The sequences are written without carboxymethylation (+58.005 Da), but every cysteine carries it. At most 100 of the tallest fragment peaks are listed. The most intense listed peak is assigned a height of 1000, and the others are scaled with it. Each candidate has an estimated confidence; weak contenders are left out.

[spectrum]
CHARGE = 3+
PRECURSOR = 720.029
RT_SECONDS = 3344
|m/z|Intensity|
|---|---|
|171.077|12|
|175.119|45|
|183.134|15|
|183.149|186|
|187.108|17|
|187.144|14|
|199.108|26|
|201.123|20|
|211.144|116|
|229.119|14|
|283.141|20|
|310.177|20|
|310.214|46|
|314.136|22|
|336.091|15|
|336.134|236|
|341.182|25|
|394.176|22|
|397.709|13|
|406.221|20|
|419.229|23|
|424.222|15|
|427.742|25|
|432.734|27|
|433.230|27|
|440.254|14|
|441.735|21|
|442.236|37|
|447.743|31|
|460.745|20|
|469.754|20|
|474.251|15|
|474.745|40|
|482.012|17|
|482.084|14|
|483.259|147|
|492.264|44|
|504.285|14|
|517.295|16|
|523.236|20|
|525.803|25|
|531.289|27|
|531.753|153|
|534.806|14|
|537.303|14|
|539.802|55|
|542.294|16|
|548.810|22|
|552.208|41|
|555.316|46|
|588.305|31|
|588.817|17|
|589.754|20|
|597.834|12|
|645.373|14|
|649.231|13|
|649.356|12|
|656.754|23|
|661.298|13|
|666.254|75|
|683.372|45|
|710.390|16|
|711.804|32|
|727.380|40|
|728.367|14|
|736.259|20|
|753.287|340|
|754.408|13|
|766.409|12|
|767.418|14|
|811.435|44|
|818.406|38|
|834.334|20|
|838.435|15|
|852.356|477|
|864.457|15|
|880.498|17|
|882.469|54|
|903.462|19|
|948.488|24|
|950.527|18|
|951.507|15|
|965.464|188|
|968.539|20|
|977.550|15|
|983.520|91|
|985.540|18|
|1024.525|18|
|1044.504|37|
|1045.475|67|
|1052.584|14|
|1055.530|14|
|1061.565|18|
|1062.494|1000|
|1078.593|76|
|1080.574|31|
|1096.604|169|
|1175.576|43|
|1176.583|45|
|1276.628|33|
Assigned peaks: 175.119 (y1 +R) | 336.134 (y2 +C) | 552.208 (y4 +TD) | 666.254 (y5 +N) | 753.287 (y6 +S) | 852.356 (y7 +V) | 1062.494 (y9 +PI) | 531.753 (y9++) | 1175.576 (y10 +L) | 1276.628 (y11 +T) | 199.108 (b2 +TP) | 314.136 (b3 +D) | 442.236 (b4 +K) | 555.316 (b5 +L) | 683.372 (b6 +Q) | 811.435 (b7 +Q) | 406.221 (b7++) | 882.469 (b8 +A) | 441.735 (b8++) | 983.520 (b9 +T) | 492.264 (b9++) | 1096.604 (b10 +L) | 548.810 (b10++) | 649.231 (y5-NH3) | 736.259 (y6-NH3) | 1045.475 (y9-NH3) | 523.236 (y9-NH3++) | 424.222 (b4-H2O) | 537.303 (b5-H2O) | 397.709 (b7-NH3++) | 864.457 (b8-H2O) | 432.734 (b8-H2O++) | 433.230 (b8-NH3++) | 483.259 (b9-H2O++) | 1078.593 (b10-H2O) | 539.802 (b10-H2O++) | 588.817 (b11-NH3++) | 183.149 (internal LP-CO) | 187.108 (internal VS) | 211.144 (internal LP) | 310.214 (internal PIV) | 341.182 (internal PDK) | 710.390 (internal PDKLQQ) | 1176.583 (y10 M+1)
Proposed sequence: TPDKLQQATLPIVSNTDCR (confidence 0.99)
Elemental formula: C90H152N26O33S; Calculated mass: 2157.0736 Da; Matched intensity: 76%; Bonds covered: 15 of 18; Protein: Chymotrypsinogen B (P00767); Protein positions: 151-169; Taxon: Bos taurus; Neutral mass: 2157.065 Da; Residues the ladder does not order: T1-P2, P11-I12, T16-D17

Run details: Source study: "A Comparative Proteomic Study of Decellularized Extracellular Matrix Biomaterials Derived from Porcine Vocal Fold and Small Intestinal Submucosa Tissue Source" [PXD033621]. Sample source (organism): Sus scrofa. The peptides come from proteins digested with trypsin. Mass spectrometer: Orbitrap Fusion.